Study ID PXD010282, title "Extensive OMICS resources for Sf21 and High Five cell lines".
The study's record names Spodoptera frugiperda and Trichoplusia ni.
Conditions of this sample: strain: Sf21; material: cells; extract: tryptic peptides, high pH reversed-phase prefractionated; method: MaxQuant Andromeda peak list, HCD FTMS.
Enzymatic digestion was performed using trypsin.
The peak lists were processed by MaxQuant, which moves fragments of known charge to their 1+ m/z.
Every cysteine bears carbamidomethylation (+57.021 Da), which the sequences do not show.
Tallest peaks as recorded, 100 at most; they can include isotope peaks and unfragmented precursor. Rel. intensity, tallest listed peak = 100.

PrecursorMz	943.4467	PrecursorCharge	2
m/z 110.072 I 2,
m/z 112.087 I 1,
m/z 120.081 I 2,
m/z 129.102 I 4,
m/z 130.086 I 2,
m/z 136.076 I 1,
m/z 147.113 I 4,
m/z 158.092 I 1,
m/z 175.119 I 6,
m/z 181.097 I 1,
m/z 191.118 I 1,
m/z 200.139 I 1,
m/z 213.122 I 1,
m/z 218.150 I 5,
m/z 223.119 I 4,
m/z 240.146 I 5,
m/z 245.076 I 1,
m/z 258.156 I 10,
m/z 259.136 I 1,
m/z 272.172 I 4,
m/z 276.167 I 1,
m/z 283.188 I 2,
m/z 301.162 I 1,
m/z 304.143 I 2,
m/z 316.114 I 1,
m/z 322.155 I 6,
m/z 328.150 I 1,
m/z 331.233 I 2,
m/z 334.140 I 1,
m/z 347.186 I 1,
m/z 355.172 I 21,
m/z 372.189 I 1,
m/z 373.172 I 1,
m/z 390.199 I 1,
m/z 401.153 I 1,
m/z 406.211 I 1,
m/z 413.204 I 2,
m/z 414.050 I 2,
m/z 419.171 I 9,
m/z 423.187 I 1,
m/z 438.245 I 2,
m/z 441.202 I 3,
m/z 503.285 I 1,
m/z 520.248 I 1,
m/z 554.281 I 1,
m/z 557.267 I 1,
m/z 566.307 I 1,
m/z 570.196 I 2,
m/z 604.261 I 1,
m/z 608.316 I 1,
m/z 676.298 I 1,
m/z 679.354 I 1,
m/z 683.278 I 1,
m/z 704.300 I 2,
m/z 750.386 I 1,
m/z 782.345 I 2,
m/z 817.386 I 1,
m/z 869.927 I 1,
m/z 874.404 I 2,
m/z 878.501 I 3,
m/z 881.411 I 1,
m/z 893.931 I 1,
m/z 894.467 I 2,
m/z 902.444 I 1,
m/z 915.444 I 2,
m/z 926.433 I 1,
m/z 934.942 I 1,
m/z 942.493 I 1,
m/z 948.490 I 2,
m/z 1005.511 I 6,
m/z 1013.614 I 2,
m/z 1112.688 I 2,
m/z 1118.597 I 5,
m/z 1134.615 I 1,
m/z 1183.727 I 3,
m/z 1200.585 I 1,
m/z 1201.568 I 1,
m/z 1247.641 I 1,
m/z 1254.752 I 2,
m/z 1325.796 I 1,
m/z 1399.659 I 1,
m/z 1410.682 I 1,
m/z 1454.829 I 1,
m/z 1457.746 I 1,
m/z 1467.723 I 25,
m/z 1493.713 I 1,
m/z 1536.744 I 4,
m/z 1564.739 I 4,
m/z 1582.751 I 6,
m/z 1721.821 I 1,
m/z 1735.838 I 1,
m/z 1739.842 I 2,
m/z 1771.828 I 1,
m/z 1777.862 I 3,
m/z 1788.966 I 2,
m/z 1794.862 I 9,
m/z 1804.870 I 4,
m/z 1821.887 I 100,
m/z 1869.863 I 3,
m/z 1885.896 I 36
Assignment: M[+15.9949]RN[+0.9840]GYELGPTAAANFTR
Posterior probability: 0.99
Close rivals: none
Modified residues: oxidation on M1 and deamidation on N3
Molecular formula: C80H124N24O27S
Error: +0.0 ppm
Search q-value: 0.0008
Observed mass: 1884.879 Da
Residues the ladder does not order: G4-Y5, P9-T10, A13-F15
Peak identities: 112.087: immonium R-NH3, 120.081: immonium F, 136.076: immonium Y, 158.092: y1-NH3, 175.119: y1, 240.146: b2-CH4SO, 258.156: y2-H2O, 276.167: y2, 304.143: b2, 355.172: b3-CH4SO, 406.211: y3-NH3, 419.171: b3, 520.248: y4-NH3, 608.316: y5, 679.354: y6, 704.300: b6-CH4SO, 750.386: y7, 817.386: b7-CH4SO, 869.927: y16²⁺, 874.404: b8-CH4SO, 948.490: y9, 1005.511: y10, 1118.597: y11, 1247.641: y12, 1399.659: b14-CH4SO, 1467.723: y14, 1564.739: y15-H2O, 1582.751: y15, 1721.821: y16-NH3, 1885.896: precursor